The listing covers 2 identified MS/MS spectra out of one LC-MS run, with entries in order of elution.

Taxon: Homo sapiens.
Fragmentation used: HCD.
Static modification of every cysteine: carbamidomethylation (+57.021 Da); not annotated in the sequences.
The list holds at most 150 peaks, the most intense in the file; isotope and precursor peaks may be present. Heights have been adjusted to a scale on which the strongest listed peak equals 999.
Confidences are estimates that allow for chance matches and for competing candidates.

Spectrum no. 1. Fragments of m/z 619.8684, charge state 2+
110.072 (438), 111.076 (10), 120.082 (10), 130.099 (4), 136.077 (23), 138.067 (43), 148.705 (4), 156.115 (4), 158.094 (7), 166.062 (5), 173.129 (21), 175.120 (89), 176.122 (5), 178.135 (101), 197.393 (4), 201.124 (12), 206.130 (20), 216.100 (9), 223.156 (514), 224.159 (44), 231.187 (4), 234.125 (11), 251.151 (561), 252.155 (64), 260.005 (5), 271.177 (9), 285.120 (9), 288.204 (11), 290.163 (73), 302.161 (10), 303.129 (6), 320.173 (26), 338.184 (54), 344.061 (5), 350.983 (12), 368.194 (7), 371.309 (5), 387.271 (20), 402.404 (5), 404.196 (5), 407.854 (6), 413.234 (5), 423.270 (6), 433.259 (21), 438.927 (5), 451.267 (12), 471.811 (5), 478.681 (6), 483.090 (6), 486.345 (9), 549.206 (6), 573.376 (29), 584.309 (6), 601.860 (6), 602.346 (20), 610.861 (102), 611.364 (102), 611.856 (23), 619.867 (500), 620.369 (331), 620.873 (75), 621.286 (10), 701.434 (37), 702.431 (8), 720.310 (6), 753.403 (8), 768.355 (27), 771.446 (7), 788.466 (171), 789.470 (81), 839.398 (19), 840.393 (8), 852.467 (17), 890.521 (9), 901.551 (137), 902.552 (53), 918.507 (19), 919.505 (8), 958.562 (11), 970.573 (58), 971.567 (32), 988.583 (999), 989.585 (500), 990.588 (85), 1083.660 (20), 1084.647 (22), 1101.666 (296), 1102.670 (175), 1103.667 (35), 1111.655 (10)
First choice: HLSLSQSVVLR, 0.99
PTMs: none | Precursor mass error: +6.4 ppm | Share of listed intensity explained: 90%
Fragment ions: y1 +R at 175.120, y2 +L at 288.204, y3 +V at 387.271, y4 +V at 486.345, y5 +S at 573.376, y6 +Q at 701.434, y7 +S at 788.466, y8 +L at 901.551, y9 +S at 988.583, y10 +L at 1101.666, b2 +HL at 251.151, b3 +S at 338.184, b4 +L at 451.267, b8 at 852.467, y1-NH3 at 158.094, y2-NH3 at 271.177, y7-NH3 at 771.446, y9-H2O at 970.573, y10-H2O at 1083.660, y10-NH3 at 1084.647, b3-H2O at 320.173, b4-H2O at 433.259, b7-H2O(2+) at 368.194, a2 at 223.156, p-H2O(2+) at 610.861, p(2+) at 619.867, int. LS-CO at 173.129, int. LS at 201.124, int. SQ at 216.100, int. SQS-H2O at 285.120, int. SQS at 303.129, immonium H at 110.072, immonium H isotope at 111.076, y1 isotope at 176.122, a2 isotope at 224.159, b2 isotope at 252.155, p-H2O(2+) isotope at 611.364, p(2+) isotope at 620.369, p(2+) 2nd isotope at 620.873, y6 isotope at 702.431, y7 isotope at 789.470, y8 isotope at 902.552, y9 isotope at 989.585, y9 2nd isotope at 990.588, y10 isotope at 1102.670, y10 2nd isotope at 1103.667

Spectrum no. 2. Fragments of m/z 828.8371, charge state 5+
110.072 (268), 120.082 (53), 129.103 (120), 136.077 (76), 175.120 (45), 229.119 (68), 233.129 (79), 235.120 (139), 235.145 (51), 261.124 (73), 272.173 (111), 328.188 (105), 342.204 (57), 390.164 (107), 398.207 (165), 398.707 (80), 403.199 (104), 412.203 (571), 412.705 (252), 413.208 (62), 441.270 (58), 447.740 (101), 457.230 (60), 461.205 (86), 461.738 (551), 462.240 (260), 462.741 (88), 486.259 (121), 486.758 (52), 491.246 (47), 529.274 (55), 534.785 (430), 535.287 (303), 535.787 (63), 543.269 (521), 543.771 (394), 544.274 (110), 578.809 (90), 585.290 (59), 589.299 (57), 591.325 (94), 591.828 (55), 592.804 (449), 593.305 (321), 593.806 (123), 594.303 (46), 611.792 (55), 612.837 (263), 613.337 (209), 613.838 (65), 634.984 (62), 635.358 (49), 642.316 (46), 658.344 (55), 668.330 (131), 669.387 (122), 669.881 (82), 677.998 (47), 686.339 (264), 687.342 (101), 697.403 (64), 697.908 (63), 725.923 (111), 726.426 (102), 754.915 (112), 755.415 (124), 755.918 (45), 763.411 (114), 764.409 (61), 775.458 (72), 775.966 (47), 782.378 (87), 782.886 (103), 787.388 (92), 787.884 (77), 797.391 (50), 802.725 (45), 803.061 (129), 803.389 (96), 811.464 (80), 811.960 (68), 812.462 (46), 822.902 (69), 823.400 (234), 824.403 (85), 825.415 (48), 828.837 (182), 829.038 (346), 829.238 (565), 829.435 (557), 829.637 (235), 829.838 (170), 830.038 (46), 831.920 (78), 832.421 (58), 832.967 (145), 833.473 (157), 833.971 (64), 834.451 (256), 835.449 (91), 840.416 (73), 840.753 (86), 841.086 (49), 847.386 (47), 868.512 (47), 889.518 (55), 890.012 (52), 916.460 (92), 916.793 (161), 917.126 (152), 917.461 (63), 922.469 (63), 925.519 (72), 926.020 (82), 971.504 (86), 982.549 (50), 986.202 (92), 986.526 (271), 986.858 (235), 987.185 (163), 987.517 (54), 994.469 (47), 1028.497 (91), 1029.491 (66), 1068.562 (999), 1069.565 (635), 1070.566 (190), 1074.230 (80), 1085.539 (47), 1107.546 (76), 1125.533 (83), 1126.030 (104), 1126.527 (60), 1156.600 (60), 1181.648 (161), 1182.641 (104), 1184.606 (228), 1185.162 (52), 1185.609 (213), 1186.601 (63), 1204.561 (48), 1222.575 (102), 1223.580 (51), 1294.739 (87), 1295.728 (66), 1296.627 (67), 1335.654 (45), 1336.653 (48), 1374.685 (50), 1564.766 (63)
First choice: RGNWATHVYVPYEAKEEFLDLLDVLLPHAQTYVPR, 0.99
PTMs: none | Precursor mass error: +5.4 ppm | Share of listed intensity explained: 70%
Fragment ions: y1 +R at 175.120, y2 +P at 272.173, y5 +TYV at 635.358, y6 +Q at 763.411, y7 +A at 834.451, y8 +H at 971.504, y8(2+) at 486.259, y9 +P at 1068.562, y9(2+) at 534.785, y10 +L at 1181.648, y10(2+) at 591.325, y11 +L at 1294.739, y12(2+) +V at 697.403, y13(2+) +D at 754.915, y14(2+) +L at 811.464, y16(2+) +DL at 925.519, b5 at 585.290, b6 +T at 686.339, b7 +H at 823.400, b7(2+) at 412.203, b8 +V at 922.469, b8(2+) at 461.738, b9 +Y at 1085.539, b9(2+) at 543.269, b10 +V at 1184.606, b10(2+) at 592.804, b13(2+) +PYE at 787.388, b14(2+) +A at 822.902, b20(3+) at 802.725, b21(3+) +L at 840.416, b23(3+) +LD at 916.460, b6-H2O at 668.330, b7-H2O(2+) at 403.199, a6 at 658.344, a10 at 1156.600, p(5+) at 828.837, int. LD at 229.119, int. PY-CO at 233.129, int. PH at 235.120, int. PY at 261.124, int. LDV at 328.188, int. LDL at 342.204, int. LLDV at 441.270, int. DLLD at 457.230, int. PYEA at 461.205, int. PYEAK at 589.299, immonium H at 110.072, immonium F at 120.082, immonium Y at 136.077, b7(2+) isotope at 412.705, b7(2+) 2nd isotope at 413.208, b8(2+) isotope at 462.240, b8(2+) 2nd isotope at 462.741, y8(2+) isotope at 486.758, y9(2+) isotope at 535.287, y9(2+) 2nd isotope at 535.787, b9(2+) isotope at 543.771, b9(2+) 2nd isotope at 544.274, y10(2+) isotope at 591.828, b10(2+) isotope at 593.305, b10(2+) 2nd isotope at 593.806, b10(2+) 3rd isotope at 594.303, b6 isotope at 687.342, y12(2+) isotope at 697.908, y13(2+) isotope at 755.415, y13(2+) 2nd isotope at 755.918, y6 isotope at 764.409, b13(2+) isotope at 787.884, y14(2+) isotope at 811.960, y14(2+) 2nd isotope at 812.462, b7 isotope at 824.403, p(5+) isotope at 829.038, p(5+) 2nd isotope at 829.238, p(5+) 3rd isotope at 829.435, y7 isotope at 835.449, b21(3+) isotope at 840.753, b21(3+) 2nd isotope at 841.086, b23(3+) isotope at 916.793, b23(3+) 2nd isotope at 917.126, b23(3+) 3rd isotope at 917.461, y16(2+) isotope at 926.020, y9 isotope at 1069.565, y9 2nd isotope at 1070.566, y10 isotope at 1182.641, b10 isotope at 1185.609